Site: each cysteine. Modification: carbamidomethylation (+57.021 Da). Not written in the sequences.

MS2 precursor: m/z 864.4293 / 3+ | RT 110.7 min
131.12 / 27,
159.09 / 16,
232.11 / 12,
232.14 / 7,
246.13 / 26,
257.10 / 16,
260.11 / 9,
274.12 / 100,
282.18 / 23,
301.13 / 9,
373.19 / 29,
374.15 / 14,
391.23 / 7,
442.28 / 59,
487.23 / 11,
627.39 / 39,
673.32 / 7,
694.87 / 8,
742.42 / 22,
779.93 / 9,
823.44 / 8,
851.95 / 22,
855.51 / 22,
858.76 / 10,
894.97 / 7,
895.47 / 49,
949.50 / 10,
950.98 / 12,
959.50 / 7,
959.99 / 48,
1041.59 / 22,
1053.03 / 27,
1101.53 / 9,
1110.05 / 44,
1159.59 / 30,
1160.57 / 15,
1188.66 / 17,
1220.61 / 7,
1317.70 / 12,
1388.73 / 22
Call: ICVNWESGSGIAEFWLN(+0.98)GKPLGR
Certainty: 99%
Formula: C117H175N31O34S
Theoretical neutral mass: 2590.2638 Da
Precursor mass error: +0.9 ppm
Intensity explained: 86%
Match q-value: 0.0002
Protein: Pentraxin family member (Mptx1, A0A0R4J077)
Ion assignments: [(232.14, "y_2 +GR"), (442.28, "y_4 +PL"), (627.39, "y_6 +GK"), (742.42, "y_7 +N(+0.98)"), (855.51, "y_8 +L"), (1041.59, "y_9 +W"), (1188.66, "y_10 +F"), (1317.70, "y_11 +E"), (1388.73, "y_12 +A"), (694.87, "y_12(2+)"), (779.93, "y_14(2+) +GI"), (823.44, "y_15(2+) +S"), (851.95, "y_16(2+) +G"), (895.47, "y_17(2+) +S"), (959.99, "y_18(2+) +E"), (1053.03, "y_19(2+) +W"), (1110.05, "y_20(2+) +N"), (1159.59, "y_21(2+) +V"), (274.12, "b_2 +IC"), (373.19, "b_3 +V"), (487.23, "b_4 +N"), (673.32, "b_5 +W"), (950.98, "y_18-H2O(2+)"), (1101.53, "y_20-NH3(2+)"), (246.13, "a_2"), (858.76, "prec-NH3(3+)"), (232.11, "internal CV-CO"), (260.11, "internal CV"), (301.13, "internal NW"), (374.15, "internal CVN"), (159.09, "imm. W")]

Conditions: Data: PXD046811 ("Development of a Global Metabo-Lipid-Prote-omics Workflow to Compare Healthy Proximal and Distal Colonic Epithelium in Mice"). Source species: Mus musculus. For digestion, trypsin was used. The measurements used Q Exactive HF-X as the mass spectrometer and HCD for fragmentation.